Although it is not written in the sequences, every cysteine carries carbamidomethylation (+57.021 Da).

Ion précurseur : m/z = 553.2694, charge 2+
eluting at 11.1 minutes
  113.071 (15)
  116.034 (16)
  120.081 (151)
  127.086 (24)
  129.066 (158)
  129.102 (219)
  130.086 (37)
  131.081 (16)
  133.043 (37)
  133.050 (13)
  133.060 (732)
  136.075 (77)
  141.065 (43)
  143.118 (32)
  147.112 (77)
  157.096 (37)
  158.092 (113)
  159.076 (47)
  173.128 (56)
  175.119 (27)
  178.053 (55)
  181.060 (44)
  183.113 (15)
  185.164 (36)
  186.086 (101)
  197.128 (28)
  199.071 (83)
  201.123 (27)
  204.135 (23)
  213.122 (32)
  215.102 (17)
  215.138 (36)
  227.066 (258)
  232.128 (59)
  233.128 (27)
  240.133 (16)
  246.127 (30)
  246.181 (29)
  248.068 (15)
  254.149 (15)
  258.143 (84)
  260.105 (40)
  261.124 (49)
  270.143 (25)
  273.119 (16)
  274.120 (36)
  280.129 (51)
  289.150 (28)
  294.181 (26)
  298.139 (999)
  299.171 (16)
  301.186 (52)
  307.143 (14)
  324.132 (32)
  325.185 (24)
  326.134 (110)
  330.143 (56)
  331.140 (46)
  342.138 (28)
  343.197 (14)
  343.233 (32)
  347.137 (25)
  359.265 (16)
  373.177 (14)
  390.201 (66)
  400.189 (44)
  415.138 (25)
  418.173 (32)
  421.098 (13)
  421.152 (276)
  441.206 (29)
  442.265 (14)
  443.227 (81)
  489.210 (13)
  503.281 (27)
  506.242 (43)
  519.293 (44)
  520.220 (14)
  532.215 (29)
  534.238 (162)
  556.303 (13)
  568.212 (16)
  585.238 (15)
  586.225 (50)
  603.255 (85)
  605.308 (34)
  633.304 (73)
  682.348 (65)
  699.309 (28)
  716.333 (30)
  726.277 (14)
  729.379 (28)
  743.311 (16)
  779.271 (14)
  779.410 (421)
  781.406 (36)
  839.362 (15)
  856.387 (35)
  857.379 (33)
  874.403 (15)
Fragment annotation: y1-NH3 at 116.034; C(cam) immonium at 133.043; y1 at 133.060; a2 at 158.092; b2 at 186.086; y2-NH3 at 215.102; y2 at 232.128; int TGV-H2O at 240.133; int TGV at 258.143; b3 at 273.119; y3 at 289.150; int CVA at 331.140; int ALTG at 343.197; int SCV at 347.137; y4 at 390.201; b4-H2O at 415.138; int ASCV at 418.173; y5 at 503.281; b5 at 532.215; y6-H2O at 556.303; b6-H2O at 585.238; b6-NH3 at 586.225; b6 at 603.255; b7-NH3 at 699.309; b7 at 716.333; b9-H2O at 856.387; b9-NH3 at 857.379; b9 at 874.403
Leading candidate: NASCVALTGVN, secure
Chemical formula: C44H76N14O17S
Theoretical neutral mass: 1104.5234 Da
Bond coverage: 8 of 10
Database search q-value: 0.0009
Precursor neutral mass: 1104.524 Da
Peptide ends: one end was not made by the enzyme
Order taken from the database: N1-A2, C4-V5

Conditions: Organisms in this study: Dictyostelium discoideum and Salmonella enterica subsp. enterica serovar Typhimurium str. 14028S. Experimental condition: fraction: gel slice 7. Peptides were generated by digestion with trypsin. Measured on Q Exactive (HCD).